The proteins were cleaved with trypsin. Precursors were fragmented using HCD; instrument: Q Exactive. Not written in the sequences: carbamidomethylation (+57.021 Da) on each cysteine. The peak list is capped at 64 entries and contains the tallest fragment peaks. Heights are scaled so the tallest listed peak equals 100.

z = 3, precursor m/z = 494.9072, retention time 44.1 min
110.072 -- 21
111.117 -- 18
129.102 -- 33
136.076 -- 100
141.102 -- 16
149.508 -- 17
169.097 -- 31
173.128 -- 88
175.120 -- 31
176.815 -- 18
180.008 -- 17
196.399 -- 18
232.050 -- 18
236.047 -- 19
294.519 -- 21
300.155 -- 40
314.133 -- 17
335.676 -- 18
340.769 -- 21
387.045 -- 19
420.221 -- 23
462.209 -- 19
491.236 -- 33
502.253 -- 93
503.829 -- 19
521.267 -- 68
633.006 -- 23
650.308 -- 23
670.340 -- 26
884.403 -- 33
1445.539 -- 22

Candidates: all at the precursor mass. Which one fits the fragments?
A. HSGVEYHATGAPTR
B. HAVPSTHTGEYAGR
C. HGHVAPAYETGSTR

Choose C, HGHVAPAYETGSTR. Matches among the b and y ions: 1 for A, 1 for B and 10 for C.

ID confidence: 0.99
Matched peaks: Imm-H (110.07) | Imm-Y (136.08) | AP-CO internal (141.10) | AP internal (169.10) | y1 (175.12) | b6^2+ (300.16) | b3-H2O (314.13) | b7^2+ (335.68) | y4 (420.22) | y9^2+ (491.24) | b5 (502.25) | y5 (521.27) | y6 (650.31) | b7 (670.34) | y8 (884.40)